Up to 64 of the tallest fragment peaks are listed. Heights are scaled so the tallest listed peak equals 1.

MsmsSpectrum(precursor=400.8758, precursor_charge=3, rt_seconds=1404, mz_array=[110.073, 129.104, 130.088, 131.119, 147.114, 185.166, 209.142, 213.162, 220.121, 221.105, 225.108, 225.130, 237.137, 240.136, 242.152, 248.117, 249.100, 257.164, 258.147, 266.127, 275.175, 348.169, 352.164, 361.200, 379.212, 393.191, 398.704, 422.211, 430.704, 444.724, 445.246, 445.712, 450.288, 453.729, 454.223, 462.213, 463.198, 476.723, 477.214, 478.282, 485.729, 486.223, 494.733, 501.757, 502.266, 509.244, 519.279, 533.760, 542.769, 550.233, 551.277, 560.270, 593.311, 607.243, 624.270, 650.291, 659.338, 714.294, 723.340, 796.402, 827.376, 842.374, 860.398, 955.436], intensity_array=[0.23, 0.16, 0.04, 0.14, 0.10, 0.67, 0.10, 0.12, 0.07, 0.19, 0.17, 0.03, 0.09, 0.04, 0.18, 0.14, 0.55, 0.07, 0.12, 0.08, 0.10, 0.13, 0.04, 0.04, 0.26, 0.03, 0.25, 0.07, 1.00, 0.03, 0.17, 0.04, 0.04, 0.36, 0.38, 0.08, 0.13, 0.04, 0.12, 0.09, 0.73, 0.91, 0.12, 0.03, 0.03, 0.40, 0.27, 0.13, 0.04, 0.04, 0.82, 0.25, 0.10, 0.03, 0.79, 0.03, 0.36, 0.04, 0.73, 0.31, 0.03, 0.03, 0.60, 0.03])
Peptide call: VLQHVDSM(ox)QK [high, 99%]
Modifications: oxidation on M8
Theoretical neutral mass: 1199.5969 Da
Bonds covered: 9 of 9
Species: Homo sapiens
Precursor neutral mass: 1199.606 Da
Identified fragments: y1 at 147.114; y2 at 275.175; y3 at 422.211; y4 at 509.244; y5 at 624.270; y6 at 723.340; y7 at 860.398; y7^2 at 430.704; y8^2 at 494.733; y9^2 at 551.277; b2 at 213.162; b4 at 478.282; y1-H2O at 129.104; y1-NH3 at 130.088; y2-H2O at 257.164; y2-NH3 at 258.147; y4-CH4SO at 445.246; y5-CH4SO at 560.270; y5-NH3 at 607.243; y6-CH4SO at 659.338; y7-CH4SO at 796.402; y7-CH4SO^2 at 398.704; y8-H2O^2 at 485.729; y8-NH3^2 at 486.223; y9-CH4SO^2 at 519.279; y9-NH3^2 at 542.769; a2 at 185.166; a4 at 450.288; HV-CO internal at 209.142; HV internal at 237.137; LQ internal at 242.152; QH internal at 266.127; HVD internal at 352.164; LQH internal at 379.212; immonium H at 110.073

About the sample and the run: Sample source (organism): Homo sapiens. These are HCD spectra.